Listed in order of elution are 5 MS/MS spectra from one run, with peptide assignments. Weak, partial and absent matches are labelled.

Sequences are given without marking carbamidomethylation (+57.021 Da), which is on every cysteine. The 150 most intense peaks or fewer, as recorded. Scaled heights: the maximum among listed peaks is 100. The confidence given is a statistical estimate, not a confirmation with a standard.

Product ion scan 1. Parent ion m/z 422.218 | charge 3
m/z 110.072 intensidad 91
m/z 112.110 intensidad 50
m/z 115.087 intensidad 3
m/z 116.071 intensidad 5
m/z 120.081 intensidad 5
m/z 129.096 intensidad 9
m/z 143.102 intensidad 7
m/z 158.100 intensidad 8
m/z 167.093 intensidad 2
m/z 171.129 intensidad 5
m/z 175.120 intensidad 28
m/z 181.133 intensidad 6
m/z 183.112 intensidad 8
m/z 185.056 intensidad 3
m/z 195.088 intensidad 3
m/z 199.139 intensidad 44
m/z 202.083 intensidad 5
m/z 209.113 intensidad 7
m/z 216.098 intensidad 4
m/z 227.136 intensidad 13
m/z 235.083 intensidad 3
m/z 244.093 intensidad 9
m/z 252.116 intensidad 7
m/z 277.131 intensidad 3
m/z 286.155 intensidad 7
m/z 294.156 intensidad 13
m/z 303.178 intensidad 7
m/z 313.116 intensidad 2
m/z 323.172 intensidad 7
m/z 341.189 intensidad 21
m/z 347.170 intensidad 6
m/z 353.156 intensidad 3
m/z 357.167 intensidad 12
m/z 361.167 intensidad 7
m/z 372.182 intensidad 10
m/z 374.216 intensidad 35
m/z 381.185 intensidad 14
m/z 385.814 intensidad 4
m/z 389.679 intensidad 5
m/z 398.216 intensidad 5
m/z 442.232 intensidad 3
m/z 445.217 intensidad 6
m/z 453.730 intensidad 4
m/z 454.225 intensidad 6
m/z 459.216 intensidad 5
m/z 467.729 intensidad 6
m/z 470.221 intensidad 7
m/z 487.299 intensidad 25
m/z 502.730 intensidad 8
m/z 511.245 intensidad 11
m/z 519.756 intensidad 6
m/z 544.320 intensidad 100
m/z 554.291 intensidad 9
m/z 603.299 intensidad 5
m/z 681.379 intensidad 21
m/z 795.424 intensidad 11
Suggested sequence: [Delta:H(2)C(2)]-LSNENHGIAQR
Posterior probability: 0.85
Alternatives: none found
Fragment annotation:
mz,ion
175.12,y1
303.18,y2
374.22,y3
487.30,y4
544.32,y5
681.38,y6
795.42,y7
398.22,y7++
519.76,y9++
227.14,b2
470.22,b4
361.17,b6++
389.68,b7++
286.16,y2-NH3
453.73,y8-H2O++
454.23,y8-NH3++
511.25,y9-NH3++
323.17,b3-H2O
442.23,a4
167.09,int(HG-CO)
195.09,int(HG)
202.08,int(SN)
216.10,int(NE-CO)
244.09,int(NE)
110.07,H immonium

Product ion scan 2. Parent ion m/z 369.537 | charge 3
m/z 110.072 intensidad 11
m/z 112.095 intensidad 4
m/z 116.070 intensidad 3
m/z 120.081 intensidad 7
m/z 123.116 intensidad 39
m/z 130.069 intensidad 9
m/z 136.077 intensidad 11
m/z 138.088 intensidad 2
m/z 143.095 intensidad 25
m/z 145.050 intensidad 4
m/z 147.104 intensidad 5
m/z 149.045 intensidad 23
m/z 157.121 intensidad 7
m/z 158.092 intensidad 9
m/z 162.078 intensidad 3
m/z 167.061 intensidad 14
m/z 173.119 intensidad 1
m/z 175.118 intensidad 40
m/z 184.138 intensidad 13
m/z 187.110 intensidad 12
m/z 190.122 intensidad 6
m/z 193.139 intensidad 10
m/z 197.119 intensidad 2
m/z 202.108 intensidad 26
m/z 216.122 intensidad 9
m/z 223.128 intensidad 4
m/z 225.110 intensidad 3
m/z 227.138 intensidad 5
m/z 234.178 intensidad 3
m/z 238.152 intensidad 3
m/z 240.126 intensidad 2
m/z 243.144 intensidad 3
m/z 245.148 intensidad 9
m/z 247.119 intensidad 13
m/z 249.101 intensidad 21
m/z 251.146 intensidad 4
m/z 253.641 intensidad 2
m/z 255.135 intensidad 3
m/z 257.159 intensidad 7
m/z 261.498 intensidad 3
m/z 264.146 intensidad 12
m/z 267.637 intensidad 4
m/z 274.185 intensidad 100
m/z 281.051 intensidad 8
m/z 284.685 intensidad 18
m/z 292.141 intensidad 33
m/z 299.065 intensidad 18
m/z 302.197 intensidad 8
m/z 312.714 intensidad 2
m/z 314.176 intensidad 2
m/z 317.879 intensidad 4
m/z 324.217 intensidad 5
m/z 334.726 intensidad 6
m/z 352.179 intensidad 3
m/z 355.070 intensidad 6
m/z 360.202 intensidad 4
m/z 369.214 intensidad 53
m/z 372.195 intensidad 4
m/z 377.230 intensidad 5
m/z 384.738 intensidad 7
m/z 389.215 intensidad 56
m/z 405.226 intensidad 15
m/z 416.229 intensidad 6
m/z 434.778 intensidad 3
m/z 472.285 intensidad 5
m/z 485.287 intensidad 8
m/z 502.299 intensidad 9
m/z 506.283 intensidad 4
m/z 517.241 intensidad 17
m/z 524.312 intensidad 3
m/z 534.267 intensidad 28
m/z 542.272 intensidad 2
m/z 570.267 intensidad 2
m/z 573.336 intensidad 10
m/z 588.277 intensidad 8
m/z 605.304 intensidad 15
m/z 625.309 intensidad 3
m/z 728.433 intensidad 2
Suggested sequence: [Delta:H(2)C(2)]-QHIEAIDVR
Posterior probability: 0.85
Alternatives: none found
Fragment annotation:
mz,ion
175.12,y1
274.19,y2
389.22,y3
502.30,y4
573.34,y5
292.14,b2
405.23,b3
534.27,b4
267.64,b4++
605.30,b5
158.09,y1-NH3
257.16,y2-NH3
517.24,b4-NH3
588.28,b5-NH3
264.15,a2
377.23,a3
110.07,H immonium

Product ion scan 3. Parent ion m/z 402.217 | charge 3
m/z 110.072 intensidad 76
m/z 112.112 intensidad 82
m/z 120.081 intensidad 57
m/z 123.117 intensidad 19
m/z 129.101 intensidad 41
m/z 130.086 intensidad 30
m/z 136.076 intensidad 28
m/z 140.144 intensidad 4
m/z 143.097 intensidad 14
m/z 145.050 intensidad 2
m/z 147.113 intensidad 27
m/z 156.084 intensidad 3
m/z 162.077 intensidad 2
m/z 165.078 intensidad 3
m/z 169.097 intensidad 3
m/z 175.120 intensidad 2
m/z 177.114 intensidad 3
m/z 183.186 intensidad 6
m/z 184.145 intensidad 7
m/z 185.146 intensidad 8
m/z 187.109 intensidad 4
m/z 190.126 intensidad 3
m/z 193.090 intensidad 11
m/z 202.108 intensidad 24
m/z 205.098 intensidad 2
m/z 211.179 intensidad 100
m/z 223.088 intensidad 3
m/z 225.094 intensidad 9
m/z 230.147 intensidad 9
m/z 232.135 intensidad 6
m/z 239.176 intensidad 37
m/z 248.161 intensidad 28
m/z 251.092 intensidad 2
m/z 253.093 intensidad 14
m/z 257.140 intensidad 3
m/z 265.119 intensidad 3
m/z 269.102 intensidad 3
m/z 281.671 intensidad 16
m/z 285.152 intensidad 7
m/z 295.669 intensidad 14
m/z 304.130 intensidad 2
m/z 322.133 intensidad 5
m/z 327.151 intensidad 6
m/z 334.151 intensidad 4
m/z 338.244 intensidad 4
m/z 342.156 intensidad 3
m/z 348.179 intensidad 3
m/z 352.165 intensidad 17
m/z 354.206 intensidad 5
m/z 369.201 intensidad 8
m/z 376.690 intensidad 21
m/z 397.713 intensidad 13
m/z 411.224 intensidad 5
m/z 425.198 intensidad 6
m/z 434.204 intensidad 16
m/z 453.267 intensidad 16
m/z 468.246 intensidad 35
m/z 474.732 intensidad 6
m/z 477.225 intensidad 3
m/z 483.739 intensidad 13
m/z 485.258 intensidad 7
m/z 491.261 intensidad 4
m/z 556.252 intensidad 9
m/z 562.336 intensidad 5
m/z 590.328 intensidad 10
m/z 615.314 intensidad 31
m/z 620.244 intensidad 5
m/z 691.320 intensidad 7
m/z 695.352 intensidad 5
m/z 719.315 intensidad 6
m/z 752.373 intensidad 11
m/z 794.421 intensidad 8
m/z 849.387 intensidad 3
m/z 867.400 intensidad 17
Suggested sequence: [Delta:H(2)C(2)]-VLVDHFGYTK
Posterior probability: 0.85
Alternatives: none found
Fragment annotation:
mz,ion
147.11,y1
248.16,y2
411.22,y3
468.25,y4
615.31,y5
752.37,y6
376.69,y6++
867.40,y7
434.20,y7++
483.74,y8++
239.18,b2
338.24,b3
453.27,b4
590.33,b5
295.67,b5++
369.20,b6++
794.42,b7
397.71,b7++
129.10,y1-H2O
130.09,y1-NH3
230.15,y2-H2O
849.39,y7-H2O
425.20,y7-H2O++
474.73,y8-H2O++
211.18,a2
562.34,a5
205.10,int(FG)
253.09,int(DH)
265.12,int(YT)
342.16,int(HFG)
352.17,int(VDH)
110.07,H immonium
120.08,F immonium
136.08,Y immonium

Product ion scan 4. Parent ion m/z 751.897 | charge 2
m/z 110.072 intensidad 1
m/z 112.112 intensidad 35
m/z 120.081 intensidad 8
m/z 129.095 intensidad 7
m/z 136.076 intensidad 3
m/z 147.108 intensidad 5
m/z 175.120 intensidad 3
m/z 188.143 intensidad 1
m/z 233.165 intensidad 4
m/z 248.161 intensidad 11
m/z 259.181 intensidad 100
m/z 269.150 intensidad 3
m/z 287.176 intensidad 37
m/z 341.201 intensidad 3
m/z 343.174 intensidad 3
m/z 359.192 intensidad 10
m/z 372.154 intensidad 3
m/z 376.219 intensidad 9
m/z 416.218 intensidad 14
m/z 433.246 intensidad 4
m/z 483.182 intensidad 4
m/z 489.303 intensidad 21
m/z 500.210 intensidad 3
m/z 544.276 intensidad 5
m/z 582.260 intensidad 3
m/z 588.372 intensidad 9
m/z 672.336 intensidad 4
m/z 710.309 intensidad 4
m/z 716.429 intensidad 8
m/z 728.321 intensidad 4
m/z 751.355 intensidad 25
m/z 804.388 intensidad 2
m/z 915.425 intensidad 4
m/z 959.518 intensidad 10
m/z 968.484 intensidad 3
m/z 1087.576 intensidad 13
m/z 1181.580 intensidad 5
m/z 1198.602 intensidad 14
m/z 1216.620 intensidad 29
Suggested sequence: [Delta:H(2)C(2)]-FLEQQNQVLETK
Posterior probability: 0.35
Alternatives: none found
Fragment annotation:
mz,ion
248.16,y2
959.52,y8
1087.58,y9
1216.62,y10
287.18,b2
416.22,b3
544.28,b4
672.34,b5
359.19,y3-H2O
1198.60,y10-H2O
259.18,a2
500.21,int(EQQN)
120.08,F immonium

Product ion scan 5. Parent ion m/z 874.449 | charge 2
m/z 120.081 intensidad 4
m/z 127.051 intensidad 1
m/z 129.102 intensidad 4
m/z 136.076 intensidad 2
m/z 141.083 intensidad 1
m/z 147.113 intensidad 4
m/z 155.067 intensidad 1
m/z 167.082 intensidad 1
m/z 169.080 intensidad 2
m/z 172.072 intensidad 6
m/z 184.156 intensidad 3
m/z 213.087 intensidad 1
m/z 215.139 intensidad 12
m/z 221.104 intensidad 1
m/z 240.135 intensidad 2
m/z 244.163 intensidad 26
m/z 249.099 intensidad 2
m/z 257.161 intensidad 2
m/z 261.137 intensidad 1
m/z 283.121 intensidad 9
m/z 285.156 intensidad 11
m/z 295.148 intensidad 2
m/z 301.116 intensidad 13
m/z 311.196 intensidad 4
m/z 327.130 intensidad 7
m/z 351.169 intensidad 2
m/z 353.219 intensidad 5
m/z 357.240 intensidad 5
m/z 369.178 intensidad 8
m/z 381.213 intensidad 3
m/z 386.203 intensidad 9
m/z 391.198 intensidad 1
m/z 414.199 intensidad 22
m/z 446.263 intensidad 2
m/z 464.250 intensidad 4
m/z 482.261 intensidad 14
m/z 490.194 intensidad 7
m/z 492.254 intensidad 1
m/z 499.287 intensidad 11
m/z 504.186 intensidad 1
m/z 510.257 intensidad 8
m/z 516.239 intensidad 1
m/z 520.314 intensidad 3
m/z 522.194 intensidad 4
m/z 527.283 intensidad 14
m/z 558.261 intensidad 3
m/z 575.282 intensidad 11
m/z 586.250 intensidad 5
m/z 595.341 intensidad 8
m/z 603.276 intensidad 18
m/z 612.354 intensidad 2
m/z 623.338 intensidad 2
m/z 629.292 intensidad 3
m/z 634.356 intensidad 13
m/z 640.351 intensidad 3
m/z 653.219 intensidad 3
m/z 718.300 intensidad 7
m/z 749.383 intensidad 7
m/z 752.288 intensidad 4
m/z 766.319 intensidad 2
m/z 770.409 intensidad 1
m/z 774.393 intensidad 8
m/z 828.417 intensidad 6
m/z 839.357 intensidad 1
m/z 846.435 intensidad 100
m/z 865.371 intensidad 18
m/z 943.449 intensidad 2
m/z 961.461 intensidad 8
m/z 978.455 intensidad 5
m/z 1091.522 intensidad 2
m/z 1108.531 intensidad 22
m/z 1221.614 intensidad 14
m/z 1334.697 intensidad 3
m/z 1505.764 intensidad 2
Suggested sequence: IEGNLIFDPN[Deamidated]NYLPK
Posterior probability: 0.95
Alternatives: none found
Fragment annotation:
mz,ion
147.11,y1
244.16,y2
520.31,y4
634.36,y5
749.38,y6
846.44,y7
961.46,y8
1108.53,y9
1221.61,y10
1334.70,y11
1505.76,y13
414.20,b4
527.28,b5
129.10,y1-H2O
943.45,y8-H2O
510.26,b5-NH3
623.34,b6-NH3
770.41,b7-NH3
215.14,a2
386.20,a4
499.29,a5
172.07,int(GN)
213.09,int(DP)
285.16,int(GNL)
301.12,int(EGN)
327.13,int(PN[Deamidated]N)
391.20,int(NYL)
490.19,int(PN[Deamidated]NY)
603.28,int(PN[Deamidated]NYL)
120.08,F immonium
136.08,Y immonium

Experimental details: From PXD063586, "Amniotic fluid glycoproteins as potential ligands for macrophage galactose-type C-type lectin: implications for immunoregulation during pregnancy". The sample comes from Homo sapiens. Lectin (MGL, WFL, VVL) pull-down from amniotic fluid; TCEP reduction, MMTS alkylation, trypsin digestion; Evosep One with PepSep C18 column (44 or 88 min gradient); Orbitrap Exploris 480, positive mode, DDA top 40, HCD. Conditions of this sample: material: amniotic fluid. Proteins were digested with trypsin. Instrument | Orbitrap Exploris 480.